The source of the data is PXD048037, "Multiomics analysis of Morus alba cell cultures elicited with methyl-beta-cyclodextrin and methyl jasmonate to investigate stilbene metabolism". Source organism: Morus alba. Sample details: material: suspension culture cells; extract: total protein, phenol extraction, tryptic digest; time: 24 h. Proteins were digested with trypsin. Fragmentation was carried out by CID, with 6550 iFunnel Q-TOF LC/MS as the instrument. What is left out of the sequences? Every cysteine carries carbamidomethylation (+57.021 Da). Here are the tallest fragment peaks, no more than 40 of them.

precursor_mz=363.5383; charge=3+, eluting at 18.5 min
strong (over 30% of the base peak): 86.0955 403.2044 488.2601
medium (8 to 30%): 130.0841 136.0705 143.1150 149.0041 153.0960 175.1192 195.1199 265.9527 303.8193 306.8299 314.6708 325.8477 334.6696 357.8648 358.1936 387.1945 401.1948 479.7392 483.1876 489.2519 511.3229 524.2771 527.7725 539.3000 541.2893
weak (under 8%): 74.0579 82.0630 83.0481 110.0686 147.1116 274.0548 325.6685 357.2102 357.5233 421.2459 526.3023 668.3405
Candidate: LGIHENHLR, 99%
Explained intensity: 55%
Cleavages seen: 6 of 8
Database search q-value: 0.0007
Protein match: glycine--tRNA ligase (L484_013137, W9RM55)
Measured neutral mass: 1087.593 Da
Interpreted peaks:
- y1, 175.12
- y4, 539.30
- y5, 668.34
- y5 2+, 334.67
- y6 2+, 403.20
- y8 2+, 488.26
- b4, 421.25
- b7 2+, 401.19
- y5-H2O 2+, 325.67
- y8-NH3 2+, 479.74
- a2, 143.12
- p-NH3 3+, 357.86
- immonium L/I, 86.10
- immonium H, 110.07